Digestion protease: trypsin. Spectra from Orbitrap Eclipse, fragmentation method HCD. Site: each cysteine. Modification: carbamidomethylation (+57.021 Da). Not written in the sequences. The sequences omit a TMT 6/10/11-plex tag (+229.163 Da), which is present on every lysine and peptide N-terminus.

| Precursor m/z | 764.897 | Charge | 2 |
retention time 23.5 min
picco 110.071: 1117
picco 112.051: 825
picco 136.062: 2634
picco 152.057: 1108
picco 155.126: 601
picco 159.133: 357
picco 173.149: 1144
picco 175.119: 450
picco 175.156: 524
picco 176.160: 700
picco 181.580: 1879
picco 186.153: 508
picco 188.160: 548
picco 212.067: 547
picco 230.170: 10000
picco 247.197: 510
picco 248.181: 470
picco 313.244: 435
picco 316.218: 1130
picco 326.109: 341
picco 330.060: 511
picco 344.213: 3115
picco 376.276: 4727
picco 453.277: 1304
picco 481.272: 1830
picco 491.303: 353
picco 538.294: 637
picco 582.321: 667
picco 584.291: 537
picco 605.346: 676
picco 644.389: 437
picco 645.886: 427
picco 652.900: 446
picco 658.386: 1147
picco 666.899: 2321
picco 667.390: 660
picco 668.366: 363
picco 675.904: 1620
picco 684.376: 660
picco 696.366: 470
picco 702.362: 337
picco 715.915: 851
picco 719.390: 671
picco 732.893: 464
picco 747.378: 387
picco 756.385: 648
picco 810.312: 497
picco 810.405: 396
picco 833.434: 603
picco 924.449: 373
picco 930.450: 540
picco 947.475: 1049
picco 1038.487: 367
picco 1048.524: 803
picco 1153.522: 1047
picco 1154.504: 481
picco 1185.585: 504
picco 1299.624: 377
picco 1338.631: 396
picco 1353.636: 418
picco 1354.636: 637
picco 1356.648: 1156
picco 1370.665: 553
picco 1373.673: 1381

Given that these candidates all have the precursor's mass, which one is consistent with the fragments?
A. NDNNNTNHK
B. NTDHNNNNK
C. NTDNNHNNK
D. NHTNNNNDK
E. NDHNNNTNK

Option D.

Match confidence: secure, 99%
Labelled peaks: 110.07 imm(H); 230.17 tag ion; 316.22 a1; 344.21 b1; 376.28 y1; 453.28 a2; 481.27 b2; 491.30 y2; 582.32 b3; 584.29 y8-H2O(2+); 605.35 y3; 668.37 a4; 696.37 b4; 702.36 y4-NH3; 719.39 y4; 756.39 prec-NH3(2+); 810.41 b5; 833.43 y5; 924.45 b6; 930.45 y6-NH3; 947.48 y6; 1038.49 b7; 1048.52 y7; 1153.52 b8; 1185.59 y8